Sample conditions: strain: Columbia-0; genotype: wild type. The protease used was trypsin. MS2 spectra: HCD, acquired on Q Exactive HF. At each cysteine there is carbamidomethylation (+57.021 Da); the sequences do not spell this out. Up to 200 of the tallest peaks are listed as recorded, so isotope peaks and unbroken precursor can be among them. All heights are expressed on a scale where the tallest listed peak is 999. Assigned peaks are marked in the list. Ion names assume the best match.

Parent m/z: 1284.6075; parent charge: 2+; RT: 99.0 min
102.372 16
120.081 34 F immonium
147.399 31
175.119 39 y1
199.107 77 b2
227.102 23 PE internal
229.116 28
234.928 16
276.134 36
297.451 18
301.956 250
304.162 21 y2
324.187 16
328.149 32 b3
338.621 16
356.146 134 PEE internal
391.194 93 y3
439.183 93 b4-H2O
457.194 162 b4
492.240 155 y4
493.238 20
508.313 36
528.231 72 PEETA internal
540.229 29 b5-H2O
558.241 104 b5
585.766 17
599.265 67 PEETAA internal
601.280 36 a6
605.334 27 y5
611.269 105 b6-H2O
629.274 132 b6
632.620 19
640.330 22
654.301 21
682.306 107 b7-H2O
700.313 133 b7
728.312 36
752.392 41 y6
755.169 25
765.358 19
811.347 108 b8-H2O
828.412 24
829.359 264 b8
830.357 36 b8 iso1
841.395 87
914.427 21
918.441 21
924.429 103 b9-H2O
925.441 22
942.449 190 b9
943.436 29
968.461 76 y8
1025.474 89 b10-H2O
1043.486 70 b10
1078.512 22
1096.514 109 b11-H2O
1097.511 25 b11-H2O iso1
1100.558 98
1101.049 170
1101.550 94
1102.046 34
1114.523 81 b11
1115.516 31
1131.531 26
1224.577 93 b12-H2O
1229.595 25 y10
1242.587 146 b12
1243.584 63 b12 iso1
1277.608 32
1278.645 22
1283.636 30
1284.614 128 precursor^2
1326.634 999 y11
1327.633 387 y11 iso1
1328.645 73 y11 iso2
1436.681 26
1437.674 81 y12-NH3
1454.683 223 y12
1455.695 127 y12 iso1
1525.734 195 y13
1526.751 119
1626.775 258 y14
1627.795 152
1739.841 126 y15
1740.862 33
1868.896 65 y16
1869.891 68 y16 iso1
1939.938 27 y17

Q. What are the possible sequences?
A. TPEETAAELTAQPNFSEFITSER (99%)

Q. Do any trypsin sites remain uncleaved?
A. It has none.

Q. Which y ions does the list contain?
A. y1, y2, y3, y4, y5, y6, y8, y10, y11, y12, y13, y14, y15, y16 and y17.

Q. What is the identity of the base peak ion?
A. The m/z 1326.634 peak is y11, meaning the last 11 residues (PNFSEFITSER), charge 1+.